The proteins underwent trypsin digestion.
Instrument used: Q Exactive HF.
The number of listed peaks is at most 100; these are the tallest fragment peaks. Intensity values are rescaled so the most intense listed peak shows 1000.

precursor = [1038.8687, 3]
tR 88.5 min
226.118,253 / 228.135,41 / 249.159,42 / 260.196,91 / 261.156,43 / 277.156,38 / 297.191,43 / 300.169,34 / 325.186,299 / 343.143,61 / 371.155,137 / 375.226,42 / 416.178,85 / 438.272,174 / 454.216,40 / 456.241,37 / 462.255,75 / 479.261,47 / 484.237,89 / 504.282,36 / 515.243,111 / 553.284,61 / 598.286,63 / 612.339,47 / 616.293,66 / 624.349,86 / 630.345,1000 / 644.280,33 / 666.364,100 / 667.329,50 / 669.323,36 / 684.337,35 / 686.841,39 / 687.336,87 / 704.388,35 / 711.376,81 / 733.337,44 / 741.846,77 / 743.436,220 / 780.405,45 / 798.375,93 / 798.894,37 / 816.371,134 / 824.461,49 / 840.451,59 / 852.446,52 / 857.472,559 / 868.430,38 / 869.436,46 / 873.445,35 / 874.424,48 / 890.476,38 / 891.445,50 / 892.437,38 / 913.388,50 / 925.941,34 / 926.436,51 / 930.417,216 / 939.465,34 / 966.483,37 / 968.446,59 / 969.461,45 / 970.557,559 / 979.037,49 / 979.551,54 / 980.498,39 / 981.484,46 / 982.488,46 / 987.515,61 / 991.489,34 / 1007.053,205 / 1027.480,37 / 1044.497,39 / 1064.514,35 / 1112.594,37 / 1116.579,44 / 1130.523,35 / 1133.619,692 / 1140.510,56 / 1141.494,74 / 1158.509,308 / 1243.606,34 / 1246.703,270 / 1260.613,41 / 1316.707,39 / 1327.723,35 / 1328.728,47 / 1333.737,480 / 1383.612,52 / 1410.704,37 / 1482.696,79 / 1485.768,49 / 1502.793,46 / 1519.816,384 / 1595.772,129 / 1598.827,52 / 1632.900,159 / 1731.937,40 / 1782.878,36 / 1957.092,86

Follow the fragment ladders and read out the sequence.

With a charge of 3+, the precursor at m/z 1038.8687 amounts to 3113.584 Da as a neutral molecule.

y series, read from the C-terminus, starting from water plus a proton (19.018):
y2 260.196: +241.178 = a gap that fits K + L/I (order open)
y3 375.226: +115.030 = D
y4 462.255: +87.029 = S
y6 630.345: +168.090 = a gap that fits A + P (order open)
y7 743.436: +113.091 = L/I
y8 857.472: +114.036 = N
y9 970.557: +113.085 = L/I
y10 1133.619: +163.062 = Y
y11 1246.703: +113.084 = L/I
y12 1333.737: +87.034 = S
y13 1519.816: +186.079 = W
y14 1632.900: +113.084 = L/I
y(n) 1957.092: +324.192 = an unassigned stretch
From the last y ion to the whole peptide (MH+): 1157.50 = an unassigned stretch

b ladder, read from the N-terminal end, beginning with a proton (1.007):
b(n) 416.178: +415.171 = an unassigned stretch
b(n) 515.243: +99.065 = V
b(n) 616.293: +101.050 = T
b(n) 687.336: +71.043 = A
b(n) 816.371: +129.035 = E
b(n) 930.417: +114.046 = N
b(n) 1027.480: +97.063 = P
b(n) 1158.509: +131.029 = M
b(n) 1383.612: +225.103 = a gap that fits P + Q (order open)
b(n) 1482.696: +99.084 = V
b(n) 1595.772: +113.076 = L/I

Sequence with mass gaps: (415.171 Da)VTAENPM(225.103 Da)VLWSLYLNL(168.090 Da)SD(241.178 Da). Mass does not tell L from I, so L stands for either.

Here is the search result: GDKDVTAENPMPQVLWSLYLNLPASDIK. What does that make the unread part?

415.171: GDKD, 415.170 by calculation
225.103: PQ, 225.111 by calculation
168.090: PA, 168.090 by calculation
241.178: IK, 241.179 by calculation
Calculated mass 3113.574 Da; observed 3113.584 Da.

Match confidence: secure
Fragment assignments: 226.118 internal PQ, 228.135 internal QV, 249.159 internal LY-CO, 260.196 y2, 277.156 internal LY, 300.169 internal LW, 325.186 internal PQV, 343.143 internal NPM, 371.155 internal PASD, 375.226 y3, 416.178 b4, 438.272 internal PQVL, 462.255 y4, 484.237 internal PASDI, 504.282 internal LYLN, 515.243 b5, 553.284 internal PMPQV, 598.286 b6-H2O, 612.339 y6-H2O, 616.293 b6, 624.349 internal PQVLW, 630.345 y6, 666.364 internal PMPQVL, 669.323 b7-H2O, 687.336 b7, 733.337 b14-NH3²⁺, 741.846 b14²⁺, 743.436 y7, 816.371 b8, 840.451 y8-NH3, 857.472 y8, 913.388 b9-NH3, 925.941 b17-H2O²⁺, 926.436 b17-NH3²⁺, 930.417 b9, 970.557 y9, 979.037 y17²⁺, 982.488 b18-H2O²⁺, 991.489 b18²⁺, 1027.480 b10, 1064.514 b19-NH3²⁺, 1133.619 y10, 1140.510 b11-H2O, 1141.494 b11-NH3, 1158.509 b11, 1246.703 y11, 1316.707 y12-NH3, 1333.737 y12, 1383.612 b13, 1482.696 b14, 1502.793 y13-NH3, 1519.816 y13, 1595.772 b15, 1632.900 y14, 1957.092 y17